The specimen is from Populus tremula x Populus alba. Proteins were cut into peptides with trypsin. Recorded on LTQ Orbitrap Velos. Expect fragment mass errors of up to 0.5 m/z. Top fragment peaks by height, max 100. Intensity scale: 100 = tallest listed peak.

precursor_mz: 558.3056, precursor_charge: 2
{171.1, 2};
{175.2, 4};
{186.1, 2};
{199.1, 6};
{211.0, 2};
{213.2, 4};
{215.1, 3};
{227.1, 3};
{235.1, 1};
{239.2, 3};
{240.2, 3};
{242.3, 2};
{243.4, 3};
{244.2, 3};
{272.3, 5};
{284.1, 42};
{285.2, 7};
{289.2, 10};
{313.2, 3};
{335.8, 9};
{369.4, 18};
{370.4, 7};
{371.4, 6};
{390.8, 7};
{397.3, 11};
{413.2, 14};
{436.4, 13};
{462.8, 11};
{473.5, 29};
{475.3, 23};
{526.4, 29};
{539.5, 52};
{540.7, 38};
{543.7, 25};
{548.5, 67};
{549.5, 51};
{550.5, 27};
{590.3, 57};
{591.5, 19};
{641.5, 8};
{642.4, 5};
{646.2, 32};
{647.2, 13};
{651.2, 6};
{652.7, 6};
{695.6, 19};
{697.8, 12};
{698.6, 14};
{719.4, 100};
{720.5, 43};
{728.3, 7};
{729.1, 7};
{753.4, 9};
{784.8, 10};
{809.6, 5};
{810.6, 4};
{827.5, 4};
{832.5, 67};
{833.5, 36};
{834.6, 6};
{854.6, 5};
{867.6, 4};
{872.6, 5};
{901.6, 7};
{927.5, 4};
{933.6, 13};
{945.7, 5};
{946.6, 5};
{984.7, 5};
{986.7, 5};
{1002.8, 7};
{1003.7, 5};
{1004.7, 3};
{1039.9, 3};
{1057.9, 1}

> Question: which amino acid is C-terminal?
R, arginine.

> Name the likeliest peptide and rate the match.
1. LGIIEDSVNR (confidence 0.99)

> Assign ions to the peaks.
171.1 [b(2)+], 175.2 [y(1)+], 272.3 [y(2)-NH3+], 284.1 [b(3)+], 289.2 [y(2)+], 369.4 [a(4)+], 397.3 [b(4)+], 473.5 [y(8)++], 475.3 [y(4)+], 526.4 [b(5)+], 590.3 [y(5)+], 591.5 [y(5)+ M+1], 641.5 [b(6)+], 719.4 [y(6)+], 720.5 [y(6)+ M+1], 728.3 [b(7)+], 809.6 [b(8)-H2O+], 827.5 [b(8)+], 832.5 [y(7)+], 833.5 [y(7)+ M+1], 927.5 [y(8)-H2O+]

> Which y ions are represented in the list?
y1, y2, y4, y5, y6, y7 and y8.

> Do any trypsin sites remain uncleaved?
There are none.

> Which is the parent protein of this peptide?
Endoplasmin homolog (POPTR_005G241100, B9H4Z6, Populus trichocarpa), residues 527 to 536 (other genes whose proteins hold it: 2).

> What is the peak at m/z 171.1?
Identity of m/z 171.1: b(2)+ - the first 2 residues (LG), charge 1+.